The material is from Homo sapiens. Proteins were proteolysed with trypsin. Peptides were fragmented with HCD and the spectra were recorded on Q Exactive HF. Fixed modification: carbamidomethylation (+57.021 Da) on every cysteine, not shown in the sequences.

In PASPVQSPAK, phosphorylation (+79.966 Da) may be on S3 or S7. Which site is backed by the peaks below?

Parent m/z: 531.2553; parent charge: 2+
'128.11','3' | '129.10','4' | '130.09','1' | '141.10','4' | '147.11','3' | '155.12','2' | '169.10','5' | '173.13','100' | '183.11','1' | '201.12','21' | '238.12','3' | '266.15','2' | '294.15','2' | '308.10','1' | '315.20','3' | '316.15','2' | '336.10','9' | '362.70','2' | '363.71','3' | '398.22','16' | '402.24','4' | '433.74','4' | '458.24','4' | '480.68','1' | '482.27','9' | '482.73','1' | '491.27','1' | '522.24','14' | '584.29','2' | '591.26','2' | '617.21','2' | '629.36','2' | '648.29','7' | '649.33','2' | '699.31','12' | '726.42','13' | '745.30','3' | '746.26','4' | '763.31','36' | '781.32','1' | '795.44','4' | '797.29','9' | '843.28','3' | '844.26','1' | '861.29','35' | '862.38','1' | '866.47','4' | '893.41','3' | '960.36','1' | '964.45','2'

The modification is on S3: PAS(ph)PVQSPAK. Localization to S3 is in line with b3+ at 336.10, y4+ at 402.24 and y7+ at 726.42; localization to S7 is not.

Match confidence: 0.99
Fragment annotation: y1-H2O+ at 129.10 | y1-NH3+ at 130.09 | a2+ at 141.10 | y1+ at 147.11 | b2+ at 169.10 | y2-NH3+ at 201.12 | b3-H3PO4+ at 238.12 | a3+ at 308.10 | y3+ at 315.20 | b3+ at 336.10 | y7++ at 363.71 | y8-H3PO4++ at 398.22 | y4+ at 402.24 | y9-H3PO4++ at 433.74 | precursor-H3PO4++ at 482.27 | y9++ at 482.73 | y6+ at 629.36 | b7-H3PO4+ at 649.33 | y7+ at 726.42 | y8-H3PO4+ at 795.44 | y9-H3PO4+ at 866.47 | y8+ at 893.41 | y9+ at 964.45